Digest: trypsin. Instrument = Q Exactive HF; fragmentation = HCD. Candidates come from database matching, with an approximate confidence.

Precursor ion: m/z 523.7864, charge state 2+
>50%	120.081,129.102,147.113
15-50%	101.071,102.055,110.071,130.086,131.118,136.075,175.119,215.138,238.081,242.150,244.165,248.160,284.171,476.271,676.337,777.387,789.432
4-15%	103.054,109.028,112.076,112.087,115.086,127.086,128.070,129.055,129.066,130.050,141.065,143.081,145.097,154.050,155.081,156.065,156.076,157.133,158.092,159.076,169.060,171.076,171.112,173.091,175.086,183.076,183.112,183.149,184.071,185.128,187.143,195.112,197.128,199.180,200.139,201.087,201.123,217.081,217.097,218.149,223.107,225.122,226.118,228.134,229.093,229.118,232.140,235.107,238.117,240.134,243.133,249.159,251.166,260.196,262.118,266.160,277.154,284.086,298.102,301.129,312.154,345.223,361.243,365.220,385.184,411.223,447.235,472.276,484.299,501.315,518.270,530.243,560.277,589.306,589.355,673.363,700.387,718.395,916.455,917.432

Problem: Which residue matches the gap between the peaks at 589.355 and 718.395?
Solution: That is a gap of 129.040, so it matches glutamate (E) (residue mass 129.043).

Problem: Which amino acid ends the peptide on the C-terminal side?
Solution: Lysine [K].

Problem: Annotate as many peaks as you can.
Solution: 101.071 (imm Q), 102.055 (imm E), 129.102 (y1-H2O), 130.086 (y1-NH3), 147.113 (y1), 225.122 (b2-NH3), 242.150 (b2), 248.160 (y2), 312.154 (b3-NH3), 361.243 (y3), 476.271 (y4), 589.355 (y5), 700.387 (y6-H2O), 718.395 (y6), 916.455 (y8-NH3)

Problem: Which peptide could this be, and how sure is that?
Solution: LQSELDLTK (99%)
Probably mixed in: EGDFNNLTSAAYHK/3 at m/z 522.91, with 284.171 (y2), 447.235 (y3), 518.270 (y4), 589.306 (y5), 676.337 (y6), 777.387 (y7)